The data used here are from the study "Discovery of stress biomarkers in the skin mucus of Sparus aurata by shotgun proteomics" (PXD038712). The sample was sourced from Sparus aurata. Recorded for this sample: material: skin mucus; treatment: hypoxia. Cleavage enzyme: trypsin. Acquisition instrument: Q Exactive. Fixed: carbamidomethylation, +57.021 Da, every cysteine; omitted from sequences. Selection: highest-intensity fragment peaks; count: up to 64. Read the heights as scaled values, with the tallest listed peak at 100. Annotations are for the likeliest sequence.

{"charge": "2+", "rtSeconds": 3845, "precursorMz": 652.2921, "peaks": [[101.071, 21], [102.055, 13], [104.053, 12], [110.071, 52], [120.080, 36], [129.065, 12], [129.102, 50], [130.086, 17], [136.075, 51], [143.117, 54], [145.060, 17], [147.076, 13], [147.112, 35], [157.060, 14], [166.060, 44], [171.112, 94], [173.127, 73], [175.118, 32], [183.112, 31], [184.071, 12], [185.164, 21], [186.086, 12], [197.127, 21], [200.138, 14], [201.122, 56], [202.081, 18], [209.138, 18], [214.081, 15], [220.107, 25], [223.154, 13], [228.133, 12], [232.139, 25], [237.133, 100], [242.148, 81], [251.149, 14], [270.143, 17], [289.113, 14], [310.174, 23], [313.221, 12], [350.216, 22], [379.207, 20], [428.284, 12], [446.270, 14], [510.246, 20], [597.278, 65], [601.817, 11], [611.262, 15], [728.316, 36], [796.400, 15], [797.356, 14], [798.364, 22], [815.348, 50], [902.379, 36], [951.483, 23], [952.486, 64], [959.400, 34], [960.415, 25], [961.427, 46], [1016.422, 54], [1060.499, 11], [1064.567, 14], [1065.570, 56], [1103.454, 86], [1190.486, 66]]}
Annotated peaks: [(175.118, "y1"), (232.139, "y2"), (379.207, "y3"), (510.246, "y4"), (597.278, "y5"), (728.316, "y6"), (815.348, "y7"), (902.379, "y8"), (959.400, "y9"), (1016.422, "y10"), (1103.454, "y11"), (1190.486, "y12"), (201.122, "b2"), (183.112, "b2-H2O"), (270.143, "b3-H2O"), (173.127, "a2"), (184.071, "internal SGG-H2O"), (202.081, "internal SGG"), (289.113, "internal SSGG"), (104.053, "immonium M"), (120.080, "immonium F")]
Suggested sequence: ISSGGSSMSMFGR [0.99]
Calculated monoisotopic mass: 1302.5697 Da; Mass error: -0.0 ppm; Explained intensity: 39%; Backbone bonds with an ion: 12 of 12; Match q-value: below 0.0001; Observed mass: 1302.570 Da